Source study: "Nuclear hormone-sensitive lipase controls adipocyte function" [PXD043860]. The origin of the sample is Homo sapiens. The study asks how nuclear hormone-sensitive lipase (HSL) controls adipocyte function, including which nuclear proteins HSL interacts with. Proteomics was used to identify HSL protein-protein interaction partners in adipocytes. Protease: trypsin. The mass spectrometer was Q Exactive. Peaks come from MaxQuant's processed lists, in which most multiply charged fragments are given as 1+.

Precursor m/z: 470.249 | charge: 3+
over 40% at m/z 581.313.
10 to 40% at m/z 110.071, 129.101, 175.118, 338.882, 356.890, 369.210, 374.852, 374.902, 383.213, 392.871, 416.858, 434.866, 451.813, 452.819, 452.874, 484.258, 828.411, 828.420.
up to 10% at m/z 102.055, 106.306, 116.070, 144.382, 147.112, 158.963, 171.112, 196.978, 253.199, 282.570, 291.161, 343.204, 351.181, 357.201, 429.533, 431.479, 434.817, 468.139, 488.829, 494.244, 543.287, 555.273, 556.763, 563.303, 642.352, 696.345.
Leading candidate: RKEEVADPTAHR
Chance of being right: 99%
Modified residues: none
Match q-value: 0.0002
Protein's organism: Homo sapiens
Stretches of unproven order: R1-E4, A10-H11
Labelled peaks: [(102.055, "imm E"), (110.071, "imm H"), (175.118, "y1"), (291.161, "y5^2"), (357.201, "b6^2"), (383.213, "y3"), (484.258, "y4"), (543.287, "b4"), (563.303, "y5-H2O"), (581.313, "y5"), (642.352, "b5"), (696.345, "y6"), (828.420, "b7")]